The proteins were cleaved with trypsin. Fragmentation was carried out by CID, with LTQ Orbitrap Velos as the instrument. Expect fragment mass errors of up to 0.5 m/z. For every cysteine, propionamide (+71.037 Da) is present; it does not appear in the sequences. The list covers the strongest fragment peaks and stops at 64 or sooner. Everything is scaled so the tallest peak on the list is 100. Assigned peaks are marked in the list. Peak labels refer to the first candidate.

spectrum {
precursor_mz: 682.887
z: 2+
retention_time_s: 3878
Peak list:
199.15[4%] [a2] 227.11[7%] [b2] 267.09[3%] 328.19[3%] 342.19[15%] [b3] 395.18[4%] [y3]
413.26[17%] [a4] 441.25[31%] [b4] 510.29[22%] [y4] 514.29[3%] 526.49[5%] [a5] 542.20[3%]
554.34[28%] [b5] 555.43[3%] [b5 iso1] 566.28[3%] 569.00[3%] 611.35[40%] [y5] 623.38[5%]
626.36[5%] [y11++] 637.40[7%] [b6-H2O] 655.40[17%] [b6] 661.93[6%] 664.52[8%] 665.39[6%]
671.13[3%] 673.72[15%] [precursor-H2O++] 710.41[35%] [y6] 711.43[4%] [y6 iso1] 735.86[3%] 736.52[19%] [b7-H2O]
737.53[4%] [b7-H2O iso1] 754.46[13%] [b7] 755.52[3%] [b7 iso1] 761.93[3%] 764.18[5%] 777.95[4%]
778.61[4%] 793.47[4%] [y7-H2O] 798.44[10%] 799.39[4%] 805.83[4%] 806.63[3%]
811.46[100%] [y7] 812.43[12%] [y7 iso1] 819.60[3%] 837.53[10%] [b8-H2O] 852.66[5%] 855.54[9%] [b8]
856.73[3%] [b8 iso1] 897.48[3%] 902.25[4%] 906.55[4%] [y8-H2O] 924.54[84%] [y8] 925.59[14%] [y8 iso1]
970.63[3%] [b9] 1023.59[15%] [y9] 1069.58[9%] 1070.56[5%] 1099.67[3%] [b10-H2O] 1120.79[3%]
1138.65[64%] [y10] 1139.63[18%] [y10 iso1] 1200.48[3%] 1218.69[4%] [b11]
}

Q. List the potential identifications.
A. {"LIDVITVTDFTK": "confident"}

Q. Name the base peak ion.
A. The ion y7 gives the peak at m/z 811.46; it corresponds to the last 7 residues (TVTDFTK), charge 1+.

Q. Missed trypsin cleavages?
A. None.

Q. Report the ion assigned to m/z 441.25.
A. That's b4 at m/z 441.25, in other words the first 4 residues (LIDV), charge 1+.

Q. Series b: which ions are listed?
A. b2, b3, b4, b5, b6, b7, b8, b9 and b11.